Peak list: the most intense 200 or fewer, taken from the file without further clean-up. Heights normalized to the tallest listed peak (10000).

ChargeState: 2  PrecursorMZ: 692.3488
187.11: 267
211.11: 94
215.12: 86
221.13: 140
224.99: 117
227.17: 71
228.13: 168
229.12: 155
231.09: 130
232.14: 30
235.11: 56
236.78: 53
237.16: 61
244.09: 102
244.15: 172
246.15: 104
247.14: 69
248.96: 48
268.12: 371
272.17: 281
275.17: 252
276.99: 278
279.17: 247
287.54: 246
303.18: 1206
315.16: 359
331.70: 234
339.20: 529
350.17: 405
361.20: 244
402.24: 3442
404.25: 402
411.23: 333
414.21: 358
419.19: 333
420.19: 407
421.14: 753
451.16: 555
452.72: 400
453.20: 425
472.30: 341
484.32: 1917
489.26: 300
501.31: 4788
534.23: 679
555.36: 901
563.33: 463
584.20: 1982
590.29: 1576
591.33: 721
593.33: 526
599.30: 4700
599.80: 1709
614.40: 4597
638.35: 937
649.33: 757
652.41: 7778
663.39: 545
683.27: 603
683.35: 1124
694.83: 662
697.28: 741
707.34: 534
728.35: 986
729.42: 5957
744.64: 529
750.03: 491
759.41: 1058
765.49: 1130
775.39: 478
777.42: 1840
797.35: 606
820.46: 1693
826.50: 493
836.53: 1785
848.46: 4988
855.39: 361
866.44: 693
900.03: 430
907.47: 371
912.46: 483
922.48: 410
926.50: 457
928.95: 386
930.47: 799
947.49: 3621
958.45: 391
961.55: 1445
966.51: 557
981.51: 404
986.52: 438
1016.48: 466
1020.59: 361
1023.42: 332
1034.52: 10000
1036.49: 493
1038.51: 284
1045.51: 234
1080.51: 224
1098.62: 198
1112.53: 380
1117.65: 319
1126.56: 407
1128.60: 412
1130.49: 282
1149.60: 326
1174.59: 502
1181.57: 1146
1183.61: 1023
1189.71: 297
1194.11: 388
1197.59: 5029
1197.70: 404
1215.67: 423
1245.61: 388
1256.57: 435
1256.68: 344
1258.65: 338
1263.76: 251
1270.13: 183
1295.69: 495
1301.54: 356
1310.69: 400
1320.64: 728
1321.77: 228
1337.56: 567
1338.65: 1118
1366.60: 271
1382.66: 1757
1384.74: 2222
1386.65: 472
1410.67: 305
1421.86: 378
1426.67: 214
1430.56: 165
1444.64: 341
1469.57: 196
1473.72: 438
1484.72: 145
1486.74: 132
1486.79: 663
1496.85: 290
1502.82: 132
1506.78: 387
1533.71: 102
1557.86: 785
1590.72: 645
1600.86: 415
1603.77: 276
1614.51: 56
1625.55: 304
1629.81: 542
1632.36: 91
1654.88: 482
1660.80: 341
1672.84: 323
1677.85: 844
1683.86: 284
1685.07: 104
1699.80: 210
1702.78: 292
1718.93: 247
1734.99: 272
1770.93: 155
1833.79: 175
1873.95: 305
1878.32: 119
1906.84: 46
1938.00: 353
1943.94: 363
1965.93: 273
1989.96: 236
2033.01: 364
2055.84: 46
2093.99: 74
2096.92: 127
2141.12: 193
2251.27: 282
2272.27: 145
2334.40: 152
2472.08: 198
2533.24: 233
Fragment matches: b2 = 187.11; int(VQ) = 228.13; int(DI) = 229.12; y2 = 303.18; b3 = 350.17; y3 = 402.24; b4-H2O = 419.19; int(SW(diox)D) = 421.14; y4 = 501.31; int(YSW(diox)D) = 584.20; y9-H2O++ = 590.29; y9++ = 599.30; y9++ isotope = 599.80; y5 = 614.40; precursor-H2O++ = 683.35; y6 = 729.42; y7-NH3 = 930.47; y7 = 947.49; y8 = 1034.52; y9 = 1197.59
Match: SVYSW(diox)DIVVQR
Est. probability: 90%
Molecular formula: C62H94N16O20; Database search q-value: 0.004; Protein: Eukaryotic translation initiation factor 3 subunit D (Eif3d, O70194); Protein positions: 261-271; Organism: Mus musculus; Observed mass: 1382.683 Da; Residues whose order the peaks leave open: S1-V2, Q10-R11

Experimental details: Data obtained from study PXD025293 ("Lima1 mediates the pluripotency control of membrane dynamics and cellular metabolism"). Taxonomy: Mus musculus. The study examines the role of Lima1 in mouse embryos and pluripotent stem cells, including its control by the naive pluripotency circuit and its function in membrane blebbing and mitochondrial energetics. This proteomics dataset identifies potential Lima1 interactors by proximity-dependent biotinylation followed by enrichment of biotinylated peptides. Experimental condition: treatment: proximity-dependent biotinylation of Lima1 interactors; extract: anti-biotin antibody enrichment of biotinylated peptides. Protease for the digest: trypsin. Data were collected on timsTOF Pro. Fragment peaks have been charge-reduced to 1+ wherever their charge could be determined.